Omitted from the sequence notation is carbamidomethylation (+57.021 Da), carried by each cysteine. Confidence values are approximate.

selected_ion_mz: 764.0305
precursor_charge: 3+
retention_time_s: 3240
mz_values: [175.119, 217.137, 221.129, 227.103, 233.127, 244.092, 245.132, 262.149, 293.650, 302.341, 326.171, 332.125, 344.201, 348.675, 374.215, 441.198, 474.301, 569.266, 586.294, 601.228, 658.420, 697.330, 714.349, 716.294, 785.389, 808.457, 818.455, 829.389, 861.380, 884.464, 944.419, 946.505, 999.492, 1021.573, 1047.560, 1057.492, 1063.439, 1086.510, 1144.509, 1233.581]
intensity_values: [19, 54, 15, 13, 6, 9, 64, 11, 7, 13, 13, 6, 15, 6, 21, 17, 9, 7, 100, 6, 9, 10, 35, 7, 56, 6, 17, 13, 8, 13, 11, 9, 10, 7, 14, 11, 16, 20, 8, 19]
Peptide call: MIVPEVDCIFSDVAQPDQAR 99%
Modifications: only the fixed ones | Theoretical neutral mass: 2289.0770 Da | Share of listed intensity explained: 76% | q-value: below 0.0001 | Species: Giardia duodenalis | Neutral mass: 2289.070 Da
Marked peaks:
y5 586.294
b2 245.132
y7 785.389
a2 217.137
y6 714.349
y3 374.215
y10 1086.510
y1 175.119
y11 1233.581
internal-PEVD 441.198
b3 344.201
y8 884.464
internal-PE 227.103
internal-VPE 326.171
b9 1057.492
b8 944.419
y9 999.492
y6-NH3 697.330
internal-DQ 244.092
y5-NH3 569.266
y5^2 293.650
internal-PEVDC 601.228
y6-H2O^2 348.675

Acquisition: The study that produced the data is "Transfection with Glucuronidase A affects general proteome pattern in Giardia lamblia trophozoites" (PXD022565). This sample is of Giardia duodenalis assemblage B origin. Recorded for this sample: strain: WBC6; material: trophozoites; genotype: wild type (untransfected); medium: modified TYI-S-33. Protein digestion was performed with trypsin. Measured on Q Exactive HF (HCD).